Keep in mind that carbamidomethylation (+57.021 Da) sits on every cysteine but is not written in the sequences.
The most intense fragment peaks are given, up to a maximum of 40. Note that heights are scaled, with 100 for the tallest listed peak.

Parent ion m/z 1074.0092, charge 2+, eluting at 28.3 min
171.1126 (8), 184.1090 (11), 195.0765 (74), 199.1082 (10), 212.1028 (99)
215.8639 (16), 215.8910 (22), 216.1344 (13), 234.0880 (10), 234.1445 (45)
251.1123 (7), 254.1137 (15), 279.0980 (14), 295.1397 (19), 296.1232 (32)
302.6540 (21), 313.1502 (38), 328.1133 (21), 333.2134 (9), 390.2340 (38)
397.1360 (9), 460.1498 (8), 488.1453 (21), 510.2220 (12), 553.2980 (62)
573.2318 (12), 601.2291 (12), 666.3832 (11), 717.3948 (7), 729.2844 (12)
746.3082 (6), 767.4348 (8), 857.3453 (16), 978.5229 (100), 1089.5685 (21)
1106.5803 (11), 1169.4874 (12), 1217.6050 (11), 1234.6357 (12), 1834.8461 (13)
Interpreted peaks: 234.14 (y2 +SK), 333.21 (y3 +V), 390.23 (y4 +G), 553.30 (y5 +Y), 666.38 (y6 +I), 767.43 (y7 +T), 978.52 (y9 +PN), 1106.58 (y10 +Q), 1234.64 (y11 +Q), 1834.85 (y16), 212.10 (b2 +NP), 313.15 (b3 +T), 1169.49 (b10), 216.13 (y2-H2O), 1217.61 (y11-NH3), 195.08 (b2-NH3), 295.14 (b3-H2O), 296.12 (b3-NH3), 184.11 (a2), 171.11 (int PT-CO), 199.11 (int PT), 328.11 (int PDD), 488.15 (int PDDC), 601.23 (int PDDCI), 729.28 (int PDDCIQ)
Peptide: NPTPDDCIQQPNTIYGVSK [near certain]
Chemical formula: C91H143N25O33S; Precursor mass error: +1.8 ppm; Share of listed intensity explained: 78%; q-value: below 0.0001; Source protein: L-threonine 3-dehydrogenase, mitochondrial (EmuJ_000511900, A0A068Y017)

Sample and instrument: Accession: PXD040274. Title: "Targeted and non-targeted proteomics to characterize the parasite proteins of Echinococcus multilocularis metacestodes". This sample is of Echinococcus multilocularis origin. The study characterises the proteome of in vitro grown Echinococcus multilocularis metacestodes, comparing vesicle tissue, vesicle fluid and conditioned culture medium, plus vesicle fluid from infected mice, and uses targeted proteomics to follow uptake of HA-tagged antigen B subunits. Conditions of this sample: material: metacestode vesicle tissue; method: nanoLC C18, Q Exactive, data-dependent label-free. The enzyme used for digestion was trypsin. Method used for fragmentation: HCD.